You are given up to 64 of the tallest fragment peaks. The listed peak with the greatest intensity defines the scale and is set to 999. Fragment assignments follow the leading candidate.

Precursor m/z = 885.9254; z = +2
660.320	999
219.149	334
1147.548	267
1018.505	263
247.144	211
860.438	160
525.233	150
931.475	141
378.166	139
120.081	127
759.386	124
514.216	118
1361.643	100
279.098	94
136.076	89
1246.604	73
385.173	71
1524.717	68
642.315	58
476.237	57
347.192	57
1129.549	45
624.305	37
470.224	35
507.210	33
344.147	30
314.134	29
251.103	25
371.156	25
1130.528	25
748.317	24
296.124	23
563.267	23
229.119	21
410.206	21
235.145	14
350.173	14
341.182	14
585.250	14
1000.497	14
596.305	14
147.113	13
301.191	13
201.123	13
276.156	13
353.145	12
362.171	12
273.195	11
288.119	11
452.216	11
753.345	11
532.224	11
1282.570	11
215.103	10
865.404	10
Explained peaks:
y(1) 147.11
y(2) 276.16
y(3) 347.19
y(4) 476.24
y(5) 563.27
y(6) 660.32
y(7) 759.39
y(8) 860.44
y(9) 931.48
y(10) 1018.51
y(11) 1147.55
y(12) 1246.60
y(13) 1361.64
y(14) 1524.72
b(2) 247.14
b(3) 410.21
b(4) 525.23
b(5) 624.31
b(6) 753.35
y(6)-H2O 642.32
y(10)-H2O 1000.50
y(11)-H2O 1129.55
y(11)-NH3 1130.53
a(2) 219.15
a(5) 596.31
int. TV 201.12
int. DV 215.10
int. VE 229.12
int. YD-CO 251.10
int. YD 279.10
int. ESA 288.12
int. PSE-H2O 296.12
int. PSE 314.13
int. DVE 344.15
int. VYD 378.17
int. PSEA 385.17
int. YDVE 507.21
int. PSEAE 514.22
imm(F) 120.08
imm(Y) 136.08
Best candidate: FVYDVESATVPSEAEK (prob. 99%)
Elemental formula: C79H119N17O29 | Monoisotopic mass: 1769.8360 Da | Matched intensity: 95% | Backbone bonds with an ion: 14 of 15 | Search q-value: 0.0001 | Measured neutral mass: 1769.836 Da | Residues whose order the peaks leave open: F1-V2

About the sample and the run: Species listed for the study: Spodoptera frugiperda and Trichoplusia ni. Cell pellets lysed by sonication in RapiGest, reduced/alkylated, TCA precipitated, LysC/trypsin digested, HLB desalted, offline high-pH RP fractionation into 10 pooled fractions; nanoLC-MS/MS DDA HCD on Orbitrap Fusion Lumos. Recorded for this sample: strain: High Five; material: cells; extract: tryptic peptides, high pH reversed-phase prefractionated; method: MaxQuant Andromeda peak list, HCD FTMS. Proteolysis: trypsin. Fragment m/z values are singly charged equivalents where a charge could be assigned, and as recorded otherwise.